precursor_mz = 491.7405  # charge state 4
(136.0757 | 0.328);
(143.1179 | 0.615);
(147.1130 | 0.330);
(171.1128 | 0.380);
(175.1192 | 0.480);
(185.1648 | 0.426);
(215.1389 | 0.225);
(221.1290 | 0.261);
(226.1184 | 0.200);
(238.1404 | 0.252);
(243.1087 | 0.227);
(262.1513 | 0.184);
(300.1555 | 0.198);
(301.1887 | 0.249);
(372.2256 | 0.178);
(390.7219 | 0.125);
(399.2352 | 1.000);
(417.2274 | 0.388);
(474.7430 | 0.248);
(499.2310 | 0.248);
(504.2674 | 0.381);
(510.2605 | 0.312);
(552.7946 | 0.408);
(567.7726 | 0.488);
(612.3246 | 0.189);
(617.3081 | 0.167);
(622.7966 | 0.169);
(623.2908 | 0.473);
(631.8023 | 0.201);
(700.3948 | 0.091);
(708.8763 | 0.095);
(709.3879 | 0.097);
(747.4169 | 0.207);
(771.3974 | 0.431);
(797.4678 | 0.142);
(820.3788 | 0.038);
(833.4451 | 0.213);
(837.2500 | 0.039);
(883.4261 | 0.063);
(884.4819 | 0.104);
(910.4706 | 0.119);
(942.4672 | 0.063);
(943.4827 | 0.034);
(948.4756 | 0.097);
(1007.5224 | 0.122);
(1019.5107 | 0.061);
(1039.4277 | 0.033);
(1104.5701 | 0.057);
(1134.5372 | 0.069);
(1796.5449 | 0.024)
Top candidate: AVELASMQDAN[+0.9840]GSEEKRK [90%]
PTMs: deamidation on N11
Chemical formula: C79H134N24O32S
Mass error: +0.6 ppm
Share of listed intensity explained: 37%
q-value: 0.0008
From protein: Mitotic deacetylase associated SANT domain protein (Mideas, E9Q2I4)
Position in protein: 468-485
Observed mass: 1962.933 Da
Ions assigned:
(136.0757 | 0.328) ?;
(143.1179 | 0.615) a2;
(147.1130 | 0.330) y1;
(171.1128 | 0.380) b2;
(175.1192 | 0.480) ?;
(185.1648 | 0.426) ?;
(215.1389 | 0.225) ?;
(221.1290 | 0.261) ?;
(226.1184 | 0.200) ?;
(238.1404 | 0.252) ?;
(243.1087 | 0.227) ?;
(262.1513 | 0.184) ?;
(300.1555 | 0.198) b3;
(301.1887 | 0.249) ?;
(372.2256 | 0.178) ?;
(390.7219 | 0.125) ?;
(399.2352 | 1.000) ?;
(417.2274 | 0.388) y7++;
(474.7430 | 0.248) y8++;
(499.2310 | 0.248) ?;
(504.2674 | 0.381) ?;
(510.2605 | 0.312) y9++;
(552.7946 | 0.408) ?;
(567.7726 | 0.488) y10++;
(612.3246 | 0.189) ?;
(617.3081 | 0.167) ?;
(622.7966 | 0.169) y11-H2O++;
(623.2908 | 0.473) y11-NH3++;
(631.8023 | 0.201) y11++;
(700.3948 | 0.091) ?;
(708.8763 | 0.095) ?;
(709.3879 | 0.097) ?;
(747.4169 | 0.207) ?;
(771.3974 | 0.431) ?;
(797.4678 | 0.142) ?;
(820.3788 | 0.038) ?;
(833.4451 | 0.213) y7;
(837.2500 | 0.039) ?;
(883.4261 | 0.063) ?;
(884.4819 | 0.104) ?;
(910.4706 | 0.119) ?;
(942.4672 | 0.063) ?;
(943.4827 | 0.034) ?;
(948.4756 | 0.097) y8;
(1007.5224 | 0.122) ?;
(1019.5107 | 0.061) y9;
(1039.4277 | 0.033) ?;
(1104.5701 | 0.057) ?;
(1134.5372 | 0.069) y10;
(1796.5449 | 0.024) ?

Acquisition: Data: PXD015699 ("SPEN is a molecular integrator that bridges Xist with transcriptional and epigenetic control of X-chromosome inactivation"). Species sampled: Mus musculus. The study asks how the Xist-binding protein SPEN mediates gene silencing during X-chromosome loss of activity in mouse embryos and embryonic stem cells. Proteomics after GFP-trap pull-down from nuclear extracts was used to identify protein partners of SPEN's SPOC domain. The proteins had been digested by trypsin. Precursors were fragmented using HCD; instrument: Q Exactive HF-X.